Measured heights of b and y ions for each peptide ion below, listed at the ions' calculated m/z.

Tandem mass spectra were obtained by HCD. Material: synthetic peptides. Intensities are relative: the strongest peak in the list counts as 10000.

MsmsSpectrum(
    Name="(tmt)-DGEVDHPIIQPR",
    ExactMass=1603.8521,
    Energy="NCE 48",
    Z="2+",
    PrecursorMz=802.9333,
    mass_to_charge=[745.357,531.261,345.197,860.510,441.711,272.172,175.119,723.451,630.330,402.219,882.415,602.328,513.314,400.230,490.238,626.398,1260.670,546.780],
    i=[10000,4800,2700,2700,2600,2500,2000,1500,1400,1300,1300,900,600,500,400,200,200,100],
    assignment=["b5","b3","b1","y7","b6++","y2","y1","y6","b4","b2","b6","y10++","y4","y3","b7++","y5","y11","b8++"]
)

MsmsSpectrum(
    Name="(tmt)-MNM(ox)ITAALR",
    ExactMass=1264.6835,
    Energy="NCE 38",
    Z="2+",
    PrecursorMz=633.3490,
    mass_to_charge=[175.119,361.211,430.277,475.254,644.409,622.289,531.325,978.495,288.203,359.240,907.458,735.373,836.421,1091.579,905.487],
    i=[10000,2800,2000,1899,1100,1000,900,800,600,500,500,400,300,200,100],
    assignment=["y1","b1","y4","b2","y6","b3","y5","b7","y2","y3","b6","b4","b5","b8","y8"]
)

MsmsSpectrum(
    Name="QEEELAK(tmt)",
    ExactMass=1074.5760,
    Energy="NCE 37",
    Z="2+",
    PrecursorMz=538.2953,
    mass_to_charge=[447.313,376.276,560.397,818.482,689.440,258.108,387.151,516.194,947.525],
    i=[10000,5601,4700,2700,2600,1200,400,300,200],
    assignment=["y2","y1","y3","y5","y4","b2","b3","b4","y6"]
)

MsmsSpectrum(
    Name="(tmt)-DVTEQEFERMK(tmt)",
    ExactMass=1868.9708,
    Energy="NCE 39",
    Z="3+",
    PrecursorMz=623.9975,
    mass_to_charge=[345.197,376.276,507.316,674.356,470.268,545.313,763.398,598.818,931.457,332.212,444.266,802.414,713.864,682.338],
    i=[10000,10000,10000,10000,8184,7271,7271,6362,6362,5454,5454,5454,3635,2727],
    assignment=["b1","y1","y2","b4","y5++","b3","y10++","y7++","b6","y3++","b2","b5","y9++","b9++"]
)

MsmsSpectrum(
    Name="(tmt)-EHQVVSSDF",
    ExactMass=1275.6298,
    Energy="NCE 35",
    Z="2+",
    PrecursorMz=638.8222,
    mass_to_charge=[362.203,624.330,496.272,723.399,281.113,166.086,359.213,411.737,822.467,455.253,368.145,556.283,455.177,1111.558],
    i=[10000,7503,7048,4317,2500,2272,1591,1591,1591,682,455,455,227,227],
    assignment=["b4++","b3","b2","b4","y2","y1","b1","b5++","b5","b6++","y3","b8++","y4","b8"]
)

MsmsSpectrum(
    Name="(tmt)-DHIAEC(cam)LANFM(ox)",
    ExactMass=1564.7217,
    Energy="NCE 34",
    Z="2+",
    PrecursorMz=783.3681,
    mass_to_charge=[478.229,482.256,166.053,313.122,595.340,398.214,795.420,666.377,345.197,534.771,955.451,570.289,1068.535,1139.572,627.311,1253.615,427.165,700.845,498.202],
    i=[10000,5898,5098,5098,4800,3899,3501,2800,2200,2200,1899,1400,1100,900,700,700,600,500,200],
    assignment=["b6++","b2","y1","y2","b3","b5++","b5","b4","b1","b7++","b6","b8++","b7","b8","b9++","b9","y3","b10++","y4"]
)